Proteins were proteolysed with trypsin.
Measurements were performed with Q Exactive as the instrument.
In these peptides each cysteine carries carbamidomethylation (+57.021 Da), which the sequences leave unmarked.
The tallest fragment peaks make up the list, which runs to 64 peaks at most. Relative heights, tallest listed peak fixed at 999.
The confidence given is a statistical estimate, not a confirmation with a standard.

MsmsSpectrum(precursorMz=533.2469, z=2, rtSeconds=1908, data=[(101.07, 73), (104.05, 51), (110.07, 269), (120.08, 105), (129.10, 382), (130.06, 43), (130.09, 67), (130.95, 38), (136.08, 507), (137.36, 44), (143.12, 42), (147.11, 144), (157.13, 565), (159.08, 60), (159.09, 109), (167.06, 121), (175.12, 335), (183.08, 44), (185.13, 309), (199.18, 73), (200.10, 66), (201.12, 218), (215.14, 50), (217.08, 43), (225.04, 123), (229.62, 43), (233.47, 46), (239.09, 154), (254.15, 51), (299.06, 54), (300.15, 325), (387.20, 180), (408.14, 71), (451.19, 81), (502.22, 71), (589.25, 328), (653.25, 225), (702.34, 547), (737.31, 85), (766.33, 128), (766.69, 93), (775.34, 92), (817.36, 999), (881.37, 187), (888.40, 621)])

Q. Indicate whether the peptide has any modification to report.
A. Yes. Reportable: oxidation on M7.

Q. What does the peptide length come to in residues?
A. Its length is 9 residues.

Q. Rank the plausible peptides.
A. IADLSDM[Oxidation]ER (99%)

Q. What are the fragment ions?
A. 104.05: Imm-M, 157.13: a2, 175.12: y1, 185.13: b2, 300.15: b3, 387.20: y3-CH4SO, 451.19: y3, 502.22: y4-CH4SO, 589.25: y5-CH4SO, 653.25: y5, 702.34: y6-CH4SO, 766.33: y6, 817.36: y7-CH4SO, 881.37: y7, 888.40: y8-CH4SO

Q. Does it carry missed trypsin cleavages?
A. No missed cleavages.

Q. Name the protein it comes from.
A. Uncharacterized protein (HMPREF9195_00410, A0AA87TFN1, Treponema medium), residues 148 to 156.

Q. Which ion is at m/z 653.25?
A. m/z: 653.25 | Ion: y5 | Description: the last 5 residues (SDMER), charge 1+

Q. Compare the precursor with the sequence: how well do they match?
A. A theoretical m/z of 533.2477 puts the error at -1.5 ppm.